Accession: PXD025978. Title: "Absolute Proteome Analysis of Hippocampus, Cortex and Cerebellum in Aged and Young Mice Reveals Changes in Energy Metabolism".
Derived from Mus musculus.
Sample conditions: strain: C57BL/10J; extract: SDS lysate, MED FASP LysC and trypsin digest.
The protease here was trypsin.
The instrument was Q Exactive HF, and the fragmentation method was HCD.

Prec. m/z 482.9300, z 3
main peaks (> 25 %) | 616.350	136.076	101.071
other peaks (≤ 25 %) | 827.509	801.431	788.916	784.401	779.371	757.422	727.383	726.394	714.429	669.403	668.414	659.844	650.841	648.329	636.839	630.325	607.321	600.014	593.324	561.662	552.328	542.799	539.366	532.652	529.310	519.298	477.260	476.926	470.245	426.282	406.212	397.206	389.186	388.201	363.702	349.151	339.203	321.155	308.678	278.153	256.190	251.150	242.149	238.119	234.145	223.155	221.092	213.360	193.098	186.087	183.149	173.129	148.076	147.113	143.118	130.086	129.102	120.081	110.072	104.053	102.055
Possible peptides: {"GLRVIEMERESK": "confident"}
Mods: none; Chemical formula: C60H107N19O20S; Calculated mass: 1445.7660 Da; Intensity explained: 18%; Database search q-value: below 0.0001; Neutral mass: 1445.768 Da; Order not fixed by the main ion series: G1-V4, E8-R9
Assigned peaks:
147.113	y1+
234.145	y2+
648.329	y5+
779.371	y6+
426.282	b4+
539.366	b5+
668.414	b6+
542.799	b9++
607.321	b10++
650.841	b11++
129.102	y1-H2O+
130.086	y1-NH3+
630.325	y5-H2O+
143.118	a2+
476.926	precursor-H2O+++
102.055	Imm-E
104.053	Imm-M
477.260	precursor-H2O+++ isotope
Probably mixed in: YGQPIQMK, 2+, precursor 482.75. Ions: b2+ 221.092, y2+ 278.153, b3+ 349.151, y3+ 406.212, y4+ 519.298, y5+ 616.350, y7+ 801.431